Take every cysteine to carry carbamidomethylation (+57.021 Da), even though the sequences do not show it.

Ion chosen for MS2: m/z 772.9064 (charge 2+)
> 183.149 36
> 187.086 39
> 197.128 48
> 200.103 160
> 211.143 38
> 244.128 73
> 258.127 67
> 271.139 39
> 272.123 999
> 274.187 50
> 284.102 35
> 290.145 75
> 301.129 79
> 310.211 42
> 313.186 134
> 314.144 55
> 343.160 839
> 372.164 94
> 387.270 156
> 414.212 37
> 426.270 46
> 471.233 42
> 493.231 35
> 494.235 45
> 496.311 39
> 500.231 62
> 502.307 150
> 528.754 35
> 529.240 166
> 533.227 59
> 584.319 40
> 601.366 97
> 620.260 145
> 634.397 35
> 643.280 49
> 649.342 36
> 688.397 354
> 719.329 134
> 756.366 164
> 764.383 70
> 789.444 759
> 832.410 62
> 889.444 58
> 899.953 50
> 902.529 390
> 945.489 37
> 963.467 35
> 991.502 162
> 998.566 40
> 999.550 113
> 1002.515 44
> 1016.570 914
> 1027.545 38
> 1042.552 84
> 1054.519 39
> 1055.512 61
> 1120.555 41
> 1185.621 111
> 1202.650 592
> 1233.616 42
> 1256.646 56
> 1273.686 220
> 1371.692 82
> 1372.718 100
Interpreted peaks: 274.187 y2 +VR | 387.270 y3 +L | 601.366 y5 +VD | 688.397 y6 +S | 789.444 y7 +T | 902.529 y8 +L | 1016.570 y9 +N | 1202.650 y10 +W | 1273.686 y11 +A | 272.123 b2 +[+43.0058]-EV | 343.160 b3 +A | 529.240 b4 +W | 643.280 b5 +N | 756.366 b6 +L | 998.566 y9-H2O | 999.550 y9-NH3 | 1185.621 y10-NH3 | 244.128 a2 | 301.129 internal-WN | 372.164 internal-AWN | 414.212 internal-WNL | 471.233 internal-VAWN
First choice: [+43.0058]-EVAWNLTSVDLVR
ID confidence: near certain, 99%
Lower-ranked matches: none in contention
Mods: carbamylation on the N-terminus
Precursor mass error: -0.8 ppm
Intensity explained: 70%
Protein match: Peroxisomal acyl-coenzyme A oxidase 1 (ACOX1, Q15067)
Protein positions: 513-525
Measured neutral mass: 1543.798 Da

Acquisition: Biological source: Homo sapiens. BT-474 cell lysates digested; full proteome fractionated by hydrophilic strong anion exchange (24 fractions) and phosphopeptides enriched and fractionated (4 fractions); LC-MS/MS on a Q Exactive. Experimental condition: strain: BT-474; material: cultured breast cancer cells; extract: full proteome, hydrophilic strong anion exchange fractionation; fraction: 12. Peptides were generated by digestion with trypsin. Fragmentation was done with HCD.